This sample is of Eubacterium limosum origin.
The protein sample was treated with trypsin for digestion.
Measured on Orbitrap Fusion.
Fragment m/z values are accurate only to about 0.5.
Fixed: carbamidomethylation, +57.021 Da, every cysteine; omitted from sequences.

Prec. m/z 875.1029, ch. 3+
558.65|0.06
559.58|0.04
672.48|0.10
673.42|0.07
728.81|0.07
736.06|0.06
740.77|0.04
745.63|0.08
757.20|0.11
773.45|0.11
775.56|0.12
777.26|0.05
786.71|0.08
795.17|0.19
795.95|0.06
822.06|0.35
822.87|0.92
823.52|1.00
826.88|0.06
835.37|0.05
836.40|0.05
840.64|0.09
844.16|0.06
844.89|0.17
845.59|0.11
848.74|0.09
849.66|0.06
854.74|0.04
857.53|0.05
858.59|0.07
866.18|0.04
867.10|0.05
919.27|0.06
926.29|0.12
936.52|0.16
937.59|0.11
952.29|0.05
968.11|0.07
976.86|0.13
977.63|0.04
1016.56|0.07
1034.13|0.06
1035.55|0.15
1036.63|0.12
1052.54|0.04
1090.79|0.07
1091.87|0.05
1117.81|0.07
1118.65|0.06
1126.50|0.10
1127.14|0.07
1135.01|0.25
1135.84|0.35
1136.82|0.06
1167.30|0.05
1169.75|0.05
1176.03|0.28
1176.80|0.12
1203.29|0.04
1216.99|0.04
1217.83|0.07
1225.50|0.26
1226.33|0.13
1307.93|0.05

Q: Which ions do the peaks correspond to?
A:
* 672.48 = y6
* 773.45 = y7
* 936.52 = y8
* 1035.55 = y9
* 1016.56 = b9
* 795.17 = b15²⁺
* 844.89 = b16²⁺
* 926.29 = b17²⁺
* 976.86 = b18²⁺
* 1126.50 = b21²⁺
* 1176.03 = b22²⁺
* 937.59 = y8+i
* 1036.63 = y9+i

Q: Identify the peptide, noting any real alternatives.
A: RLETACSTPVGEGMVVYTNNAVVR 0.99

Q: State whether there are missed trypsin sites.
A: Yes, 1; the enzyme did not cut after R1.

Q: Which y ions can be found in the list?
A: y6, y7, y8 and y9.